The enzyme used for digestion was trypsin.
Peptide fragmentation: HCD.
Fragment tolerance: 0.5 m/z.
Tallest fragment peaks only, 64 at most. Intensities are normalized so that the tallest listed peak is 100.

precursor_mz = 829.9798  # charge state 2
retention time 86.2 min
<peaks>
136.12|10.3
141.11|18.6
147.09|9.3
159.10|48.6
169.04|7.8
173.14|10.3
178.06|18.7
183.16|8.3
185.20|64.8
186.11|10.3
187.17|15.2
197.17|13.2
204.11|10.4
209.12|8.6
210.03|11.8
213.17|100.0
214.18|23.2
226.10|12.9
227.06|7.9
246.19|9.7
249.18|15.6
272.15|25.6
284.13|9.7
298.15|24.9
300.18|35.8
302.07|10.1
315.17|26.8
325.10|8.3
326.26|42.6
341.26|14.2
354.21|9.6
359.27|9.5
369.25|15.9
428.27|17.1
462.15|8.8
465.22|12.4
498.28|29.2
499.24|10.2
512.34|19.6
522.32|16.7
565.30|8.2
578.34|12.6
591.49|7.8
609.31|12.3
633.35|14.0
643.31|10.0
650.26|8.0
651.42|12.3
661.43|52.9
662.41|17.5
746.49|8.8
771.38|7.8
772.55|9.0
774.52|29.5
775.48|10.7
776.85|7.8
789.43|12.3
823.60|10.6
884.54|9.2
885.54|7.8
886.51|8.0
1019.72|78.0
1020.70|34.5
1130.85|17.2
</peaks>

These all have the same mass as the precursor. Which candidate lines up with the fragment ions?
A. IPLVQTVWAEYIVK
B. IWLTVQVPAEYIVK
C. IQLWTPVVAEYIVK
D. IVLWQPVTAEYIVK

D, peptide IVLWQPVTAEYIVK. b and y ion matches: 5 for A, 6 for B, 5 for C and 11 for D.

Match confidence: 99%
Marked peaks: y1 +K (147.09); y2 +V (246.19); y3 +I (359.27); y4 +Y (522.32); y5 +E (651.42); y7 +TA (823.60); y9 +PV (1019.72); b2 +IV (213.17); b3 +L (326.26); b4 +W (512.34); y3-H2O (341.26); y5-H2O (633.35); a2 (185.20); imm. Y (136.12); imm. W (159.10); y9 isotope (1020.70)